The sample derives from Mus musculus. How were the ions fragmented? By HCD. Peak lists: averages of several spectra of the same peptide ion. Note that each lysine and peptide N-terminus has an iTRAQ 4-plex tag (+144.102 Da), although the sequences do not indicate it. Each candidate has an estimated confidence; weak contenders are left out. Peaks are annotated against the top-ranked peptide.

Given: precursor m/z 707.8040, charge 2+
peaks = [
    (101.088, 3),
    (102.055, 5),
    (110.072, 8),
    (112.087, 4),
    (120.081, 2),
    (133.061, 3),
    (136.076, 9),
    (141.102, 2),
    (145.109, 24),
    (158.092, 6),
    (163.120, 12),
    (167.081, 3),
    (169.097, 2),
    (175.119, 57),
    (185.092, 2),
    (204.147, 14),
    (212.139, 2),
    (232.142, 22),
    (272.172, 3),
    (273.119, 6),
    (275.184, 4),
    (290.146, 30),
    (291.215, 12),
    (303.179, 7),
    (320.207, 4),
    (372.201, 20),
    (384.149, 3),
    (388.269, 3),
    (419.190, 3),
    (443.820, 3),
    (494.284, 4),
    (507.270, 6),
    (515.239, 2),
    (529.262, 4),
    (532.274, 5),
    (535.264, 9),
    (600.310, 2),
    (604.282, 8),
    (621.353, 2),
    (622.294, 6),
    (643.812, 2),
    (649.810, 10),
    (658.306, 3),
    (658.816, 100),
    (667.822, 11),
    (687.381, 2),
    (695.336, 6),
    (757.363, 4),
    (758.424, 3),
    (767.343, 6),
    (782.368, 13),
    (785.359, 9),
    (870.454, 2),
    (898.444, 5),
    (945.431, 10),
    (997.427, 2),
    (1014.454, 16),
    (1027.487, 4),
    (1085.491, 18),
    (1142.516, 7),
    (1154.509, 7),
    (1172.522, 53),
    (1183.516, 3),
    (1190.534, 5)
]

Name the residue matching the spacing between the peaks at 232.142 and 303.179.
The peaks are 71.037 apart, matching alanine (A) with residue mass 71.037.

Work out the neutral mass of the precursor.
Taking the proton mass 1.00728 off the m/z and then multiplying by 2 gives 1413.593 Da.

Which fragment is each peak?
175.119 is y(1) +R, 290.146 is y(2) +D, 419.190 is y(3) +E, 532.274 is y(4) +L, 695.336 is y(5) +Y, 782.368 is y(6) +S, 945.431 is y(7) +Y, 232.142 is b(1) +S, 303.179 is b(2) +A, 158.092 is y(1)-NH3, 273.119 is y(2)-NH3, 1014.454 is y(8)-H3PO4, 1085.491 is y(9)-H3PO4, 372.201 is b(3)-H3PO4, 535.264 is b(4)-H3PO4, 622.294 is b(5)-H3PO4, 785.359 is b(6)-H3PO4, 898.444 is b(7)-H3PO4, 1027.487 is b(8)-H3PO4, 1142.516 is b(9)-H3PO4, 204.147 is a(1), 275.184 is a(2), 658.816 is prec-H3PO4++, 102.055 is immonium E, 112.087 is immonium R-NH3, 136.076 is immonium Y, 145.109 is tag ion

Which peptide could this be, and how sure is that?
SAS[Phospho]YSYLEDR 99%

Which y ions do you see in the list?
y1, y2, y3, y4, y5, y6 and y7.

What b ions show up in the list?
b1 and b2.